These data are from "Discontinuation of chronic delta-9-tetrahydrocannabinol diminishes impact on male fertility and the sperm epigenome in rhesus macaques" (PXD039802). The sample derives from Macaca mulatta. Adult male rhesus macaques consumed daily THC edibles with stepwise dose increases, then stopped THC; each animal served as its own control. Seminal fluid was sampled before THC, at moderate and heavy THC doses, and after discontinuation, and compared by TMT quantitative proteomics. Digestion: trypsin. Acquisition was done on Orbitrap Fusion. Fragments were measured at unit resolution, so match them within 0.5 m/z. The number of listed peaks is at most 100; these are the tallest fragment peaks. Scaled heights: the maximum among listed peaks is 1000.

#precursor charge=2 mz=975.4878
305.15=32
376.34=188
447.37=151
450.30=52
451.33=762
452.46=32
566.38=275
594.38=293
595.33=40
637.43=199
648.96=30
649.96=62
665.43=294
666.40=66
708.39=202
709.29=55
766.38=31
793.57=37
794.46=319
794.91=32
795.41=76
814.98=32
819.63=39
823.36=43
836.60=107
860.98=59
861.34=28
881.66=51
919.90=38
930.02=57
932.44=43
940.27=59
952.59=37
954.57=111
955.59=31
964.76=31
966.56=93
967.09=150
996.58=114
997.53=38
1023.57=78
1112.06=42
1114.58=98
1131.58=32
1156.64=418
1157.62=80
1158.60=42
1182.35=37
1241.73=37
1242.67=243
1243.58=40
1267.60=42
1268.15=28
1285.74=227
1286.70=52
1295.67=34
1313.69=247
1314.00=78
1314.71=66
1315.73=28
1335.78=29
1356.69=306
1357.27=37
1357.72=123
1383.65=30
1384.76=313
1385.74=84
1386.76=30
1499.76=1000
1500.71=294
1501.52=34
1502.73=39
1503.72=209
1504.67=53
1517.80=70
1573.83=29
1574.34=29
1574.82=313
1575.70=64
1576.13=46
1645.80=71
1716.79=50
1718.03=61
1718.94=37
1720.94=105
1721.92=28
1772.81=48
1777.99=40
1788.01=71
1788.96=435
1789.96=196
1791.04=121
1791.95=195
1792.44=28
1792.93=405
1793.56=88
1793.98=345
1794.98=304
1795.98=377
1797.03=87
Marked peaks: {"y1": 451.33, "y3": 637.43, "y4": 708.39, "y5": 836.60, "y6": 996.58, "y7": 1156.64, "y8": 1285.74, "y9": 1356.69, "y10": 1503.72, "y11": 1574.82, "b1": 376.34, "b2": 447.37, "b3": 594.38, "b4": 665.43, "b5": 794.46, "b6": 954.57, "b7": 1114.58, "b8": 1242.67, "b9": 1313.69, "b10": 1384.76, "b11": 1499.76, "y8-H2O": 1267.60, "b9-H2O": 1295.67, "y2 or a3": 566.38, "precursor-H2O^2": 966.56, "y1 isotope": 452.46, "b3 isotope": 595.33, "b4 isotope": 666.40, "y4 isotope": 709.29, "b6 isotope": 955.59, "y6 isotope": 997.53, "y7 isotope": 1157.62, "b8 isotope": 1243.58, "y8 isotope": 1286.70, "b10 isotope": 1385.74, "b11 isotope": 1500.71, "y10 isotope": 1504.67, "y11 isotope": 1575.70}
Ranking:
1. (tmtpro)-AAFAEC(cam)C(cam)QAADK(tmtpro)	high
PTMs: a TMTpro tag on the N-terminus, carbamidomethylation on C6, carbamidomethylation on C7 and a TMTpro tag on K12
Calculated mass: 1948.9632 Da
Explained intensity: 60%
Observed mass: 1948.961 Da
Order not fixed by the main ion series: none